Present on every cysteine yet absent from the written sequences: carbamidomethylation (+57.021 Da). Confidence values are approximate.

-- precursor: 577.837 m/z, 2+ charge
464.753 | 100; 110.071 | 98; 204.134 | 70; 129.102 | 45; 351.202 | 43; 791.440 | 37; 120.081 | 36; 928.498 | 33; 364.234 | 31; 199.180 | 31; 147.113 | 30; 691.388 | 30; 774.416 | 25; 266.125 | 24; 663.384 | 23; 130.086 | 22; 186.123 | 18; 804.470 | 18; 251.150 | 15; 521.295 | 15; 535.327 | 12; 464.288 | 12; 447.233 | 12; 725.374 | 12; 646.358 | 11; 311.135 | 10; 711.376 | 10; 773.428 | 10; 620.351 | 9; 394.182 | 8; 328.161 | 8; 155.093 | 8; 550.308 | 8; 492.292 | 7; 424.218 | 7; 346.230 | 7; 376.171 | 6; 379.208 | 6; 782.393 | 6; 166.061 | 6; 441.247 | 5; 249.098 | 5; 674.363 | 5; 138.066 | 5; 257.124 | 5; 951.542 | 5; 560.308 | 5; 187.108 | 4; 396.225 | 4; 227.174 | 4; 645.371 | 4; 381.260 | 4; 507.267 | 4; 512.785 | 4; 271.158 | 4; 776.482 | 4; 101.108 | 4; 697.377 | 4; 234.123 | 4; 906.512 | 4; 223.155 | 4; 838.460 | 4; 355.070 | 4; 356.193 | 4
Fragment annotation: 464.75 (y8++), 110.07 (H immonium), 204.13 (y2), 129.10 (y1-H2O), 351.20 (y3), 791.44 (y7), 120.08 (F immonium), 928.50 (y8), 364.23 (b3), 199.18 (a2), 147.11 (y1), 691.39 (b6), 774.42 (y7-NH3), 266.13 (int(HQ)), 663.38 (y6), 130.09 (y1-NH3), 186.12 (y2-H2O), 804.47 (b7), 251.15 (int(LH)), 521.30 (y9++), 535.33 (y5), 464.29 (y4), 646.36 (y6-NH3), 620.35 (b5), 394.18 (int(HQQ)), 328.16 (int(QQA)), 492.29 (b4), 379.21 (int(LHQ)), 441.25 (int(QQAL)), 674.36 (b6-NH3), 257.12 (int(QQ)), 951.54 (b8), 187.11 (y2-NH3), 396.23 (y7++), 227.17 (b2), 507.27 (int(LHQQ)), 512.79 (y9-NH3++), 776.48 (a7), 101.11 (K immonium), 223.16 (int(LH-CO))
Assignment: LLHQQALFGK (99%)
PTMs: none; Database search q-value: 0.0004; Peptide ends: one end was not made by the enzyme

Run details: Proteolytic enzyme: trypsin. The peptides were measured on Orbitrap Exploris 480.